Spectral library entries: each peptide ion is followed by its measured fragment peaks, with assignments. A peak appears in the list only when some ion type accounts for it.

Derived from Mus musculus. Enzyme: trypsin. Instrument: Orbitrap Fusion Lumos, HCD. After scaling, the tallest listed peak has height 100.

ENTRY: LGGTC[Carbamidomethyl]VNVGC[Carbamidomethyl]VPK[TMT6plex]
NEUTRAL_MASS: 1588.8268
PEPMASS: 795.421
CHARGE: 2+
#;mz;intensity;assignment
1;473.329;100;y2
2;789.449;41;y5
3;1002.560;13;y7
4;888.517;10;y6
5;376.276;10;y1
6;230.170;9;tag ion
7;572.397;9;y3
8;732.428;6;y4
9;232.111;5;C[Carbamidomethyl]V-CO internal
10;374.150;4;C[Carbamidomethyl]VN internal
11;311.172;4;b4-H2O
12;214.119;3;VN internal
13;260.106;3;C[Carbamidomethyl]V internal
14;1101.628;3;y8
15;133.043;3;imm. C(cam)
16;471.203;3;b5-H2O
17;329.182;2;b4
18;228.134;2;b3
19;475.197;2;TC[Carbamidomethyl]VN internal
20;262.086;2;TC[Carbamidomethyl] internal
21;570.271;2;b6-H2O
22;218.059;2;GC[Carbamidomethyl] internal
23;317.128;2;VGC[Carbamidomethyl] internal
24;685.297;2;b7-NH3
25;985.533;2;y7-NH3
26;186.124;2;VN-CO internal
27;171.113;1;b2
END
Confidence: 99%

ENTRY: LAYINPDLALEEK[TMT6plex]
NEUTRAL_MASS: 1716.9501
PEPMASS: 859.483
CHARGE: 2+
#;mz;intensity;assignment
1;1143.644;100;y8
2;136.076;90;imm. Y
3;747.445;57;y4
4;818.482;56;y5
5;634.361;47;y3
6;505.318;38;y2
7;931.565;38;y6
8;376.276;35;y1
9;348.192;34;b3
10;249.160;27;YI-CO internal
11;1257.688;25;y9
12;230.170;23;tag ion
13;185.128;21;b2
14;1046.592;18;y7
15;326.171;13;PDL internal
16;228.134;13;IN internal
17;213.087;12;PD internal
18;397.208;11;PDLA internal
19;157.133;9;a2
20;616.350;8;y3-H2O
21;277.155;8;YI internal
22;1240.662;7;y9-NH3
23;391.198;7;YIN internal
24;235.108;6;AY internal
25;1125.634;6;y8-H2O
26;212.103;6;NP internal
27;207.113;5;AY-CO internal
28;440.214;5;INPD internal
29;487.308;4;y2-H2O
END
Confidence: 99%

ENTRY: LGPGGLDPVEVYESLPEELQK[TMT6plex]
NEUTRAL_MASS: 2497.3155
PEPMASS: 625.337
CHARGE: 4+
#;mz;intensity;assignment
1;504.334;100;y2
2;376.275;90;y1
3;972.555;64;y6
4;136.075;61;imm. Y
5;440.214;46;PGGLD internal
6;356.145;45;PEE internal
7;227.102;41;PE internal
8;617.418;38;y3
9;610.319;33;b7
10;746.461;29;y4
11;935.482;28;b10
12;487.308;28;y2-NH3
13;362.134;25;YES-H2O internal
14;199.107;23;PE-CO internal
15;230.170;21;tag ion
16;806.440;20;b9
17;293.113;20;YE internal
18;1034.551;19;b11
19;486.782;19;y6++
20;875.503;16;y5
21;380.145;12;YES internal
22;592.308;12;b7-H2O
23;495.292;11;b6
24;469.229;9;LPEE internal
25;326.171;8;LDP internal
26;707.372;8;b8
27;312.155;8;DPV internal
28;486.324;7;y2-H2O
29;325.187;7;b4
30;229.118;7;LD internal
31;265.118;7;YE-CO internal
32;197.128;7;PV internal
33;728.451;7;y4-H2O
END
Confidence: 99%